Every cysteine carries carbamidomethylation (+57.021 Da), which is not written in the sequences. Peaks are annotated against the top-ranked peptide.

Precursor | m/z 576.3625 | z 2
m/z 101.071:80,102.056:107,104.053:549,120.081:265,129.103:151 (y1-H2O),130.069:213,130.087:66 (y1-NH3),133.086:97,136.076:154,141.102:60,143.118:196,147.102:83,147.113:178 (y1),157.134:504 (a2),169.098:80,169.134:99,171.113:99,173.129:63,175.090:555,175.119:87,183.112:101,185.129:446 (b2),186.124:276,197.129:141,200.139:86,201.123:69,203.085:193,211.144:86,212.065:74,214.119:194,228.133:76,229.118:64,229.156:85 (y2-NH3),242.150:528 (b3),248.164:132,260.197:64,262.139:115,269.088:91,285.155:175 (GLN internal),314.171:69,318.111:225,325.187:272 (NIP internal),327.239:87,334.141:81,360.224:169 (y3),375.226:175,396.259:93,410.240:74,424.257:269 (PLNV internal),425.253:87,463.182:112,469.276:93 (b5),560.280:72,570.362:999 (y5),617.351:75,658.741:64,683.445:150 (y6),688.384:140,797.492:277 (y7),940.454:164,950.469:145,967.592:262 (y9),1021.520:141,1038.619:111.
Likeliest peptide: LAGLNIPLNVK
Certainty: 0.99
Modifications: none
Calculated mass: 1150.7074 Da
Precursor error: +2.6 ppm
Share of listed intensity explained: 42%

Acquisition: The peptides come from proteins digested with trypsin. Fragmentation: HCD; instrument: Q Exactive HF.